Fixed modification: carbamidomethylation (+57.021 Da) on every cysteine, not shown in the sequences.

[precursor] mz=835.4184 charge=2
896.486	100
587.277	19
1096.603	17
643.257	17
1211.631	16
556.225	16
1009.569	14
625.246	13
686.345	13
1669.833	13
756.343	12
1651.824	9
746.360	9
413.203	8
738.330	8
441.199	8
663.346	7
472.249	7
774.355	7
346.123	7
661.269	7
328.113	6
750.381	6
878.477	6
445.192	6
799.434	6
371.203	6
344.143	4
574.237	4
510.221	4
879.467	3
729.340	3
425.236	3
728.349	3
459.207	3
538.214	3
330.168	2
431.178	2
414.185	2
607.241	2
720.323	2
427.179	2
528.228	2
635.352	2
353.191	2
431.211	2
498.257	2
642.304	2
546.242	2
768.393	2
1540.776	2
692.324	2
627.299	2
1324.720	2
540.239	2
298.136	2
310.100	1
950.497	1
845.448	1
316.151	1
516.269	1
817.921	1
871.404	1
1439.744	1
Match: ETN[Deamidated]LDSLPLVDTHSK
Probability correct: 98%
Lower-ranked matches: none close
Modified residues: deamidation on N3
Molecular formula: C71H116N18O28
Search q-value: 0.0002
Protein: Vimentin (VIM, P08670)
Position in protein: 425-439
Stretches of unproven order: H13-K15
Marked peaks: 896.486 is y8, 587.277 is y5, 1096.603 is y10, 643.257 is b6-H2O, 1211.631 is y11, 556.225 is b5-H2O, 1009.569 is y9, 686.345 is y6, 1669.833 is parent, 756.343 is b7-H2O, 746.360 is a7, 413.203 is internal DSLP, 441.199 is b4-H2O, 663.346 is internal PLVDTH, 472.249 is y4, 774.355 is b7, 346.123 is b3, 661.269 is b6, 328.113 is b3-H2O, 878.477 is y8-H2O, 445.192 is internal TN[Deamidated]LD, 799.434 is y7, 371.203 is y3, 344.143 is internal N[Deamidated]LD, 574.237 is b5, 879.467 is y8-NH3, 459.207 is b4, 330.168 is internal TN[Deamidated]L, 431.178 is internal N[Deamidated]LDS, 353.191 is y3-H2O, 431.211 is a4, 546.242 is a5, 1540.776 is y14, 1324.720 is y12, 316.151 is internal LDS, 871.404 is b8, 1439.744 is y13

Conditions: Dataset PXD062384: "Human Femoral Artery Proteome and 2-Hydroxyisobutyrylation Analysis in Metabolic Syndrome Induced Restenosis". Sample source (organism): Homo sapiens. Peptides were produced with trypsin as the protease. Recorded on timsTOF Pro. The software merged each recognised isotope cluster into one peak at charge 1.